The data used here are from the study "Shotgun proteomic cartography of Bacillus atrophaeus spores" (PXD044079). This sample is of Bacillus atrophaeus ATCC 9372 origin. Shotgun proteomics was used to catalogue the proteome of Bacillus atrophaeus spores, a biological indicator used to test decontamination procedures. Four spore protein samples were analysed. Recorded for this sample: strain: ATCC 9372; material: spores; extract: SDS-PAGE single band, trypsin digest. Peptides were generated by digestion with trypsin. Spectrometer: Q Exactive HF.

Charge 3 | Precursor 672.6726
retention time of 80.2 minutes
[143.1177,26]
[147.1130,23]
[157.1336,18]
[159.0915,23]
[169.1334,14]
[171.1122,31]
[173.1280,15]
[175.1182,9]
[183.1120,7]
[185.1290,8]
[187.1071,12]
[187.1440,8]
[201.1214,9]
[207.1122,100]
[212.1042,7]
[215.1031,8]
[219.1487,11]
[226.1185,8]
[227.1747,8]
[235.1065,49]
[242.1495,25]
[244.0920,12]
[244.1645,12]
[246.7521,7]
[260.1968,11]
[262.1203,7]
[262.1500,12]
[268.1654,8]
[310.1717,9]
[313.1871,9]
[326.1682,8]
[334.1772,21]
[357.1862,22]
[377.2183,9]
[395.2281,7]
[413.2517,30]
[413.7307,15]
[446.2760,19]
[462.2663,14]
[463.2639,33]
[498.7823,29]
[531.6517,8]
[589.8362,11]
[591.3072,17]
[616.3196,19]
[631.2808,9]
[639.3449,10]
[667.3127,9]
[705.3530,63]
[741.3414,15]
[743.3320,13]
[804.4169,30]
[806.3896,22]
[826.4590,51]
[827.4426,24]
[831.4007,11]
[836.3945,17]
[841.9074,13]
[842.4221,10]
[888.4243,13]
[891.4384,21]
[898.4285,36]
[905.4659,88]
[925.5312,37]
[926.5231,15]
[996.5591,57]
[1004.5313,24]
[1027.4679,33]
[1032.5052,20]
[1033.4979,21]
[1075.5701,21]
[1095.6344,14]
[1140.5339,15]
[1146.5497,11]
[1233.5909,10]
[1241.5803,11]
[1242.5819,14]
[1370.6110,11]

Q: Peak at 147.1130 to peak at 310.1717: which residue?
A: Difference 163.0587, in line with tyrosine (Y) (residue mass 163.0633).

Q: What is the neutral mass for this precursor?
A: 2014.996 Da. Working: subtract the proton mass 1.00728 from the m/z, then multiply by 3.

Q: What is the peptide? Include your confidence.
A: SFVAIQETIEGSDSNKYK, very likely

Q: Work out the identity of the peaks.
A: y1 at 147.1130; a2 at 207.1122; b2 at 235.1065; y2 at 310.1717; int(AIQ) at 313.1871; b3 at 334.1772; y5 at 639.3449; y13-NH3++ at 741.3414; y14++ at 806.3896; y15++ at 841.9074; y16++ at 891.4384; y8 at 898.4285; y9 at 1027.4679; y10 at 1140.5339; y11 at 1241.5803; y11 iso1 at 1242.5819; y12 at 1370.6110

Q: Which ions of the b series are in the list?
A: b2 and b3.

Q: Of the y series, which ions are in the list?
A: y1, y2, y5, y8, y9, y10, y11, y12, y14, y15 and y16.

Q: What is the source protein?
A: Factor required for cytochrome c synthesis (BATR1942_09450, A0ABM5LYL7), residues 429 to 446.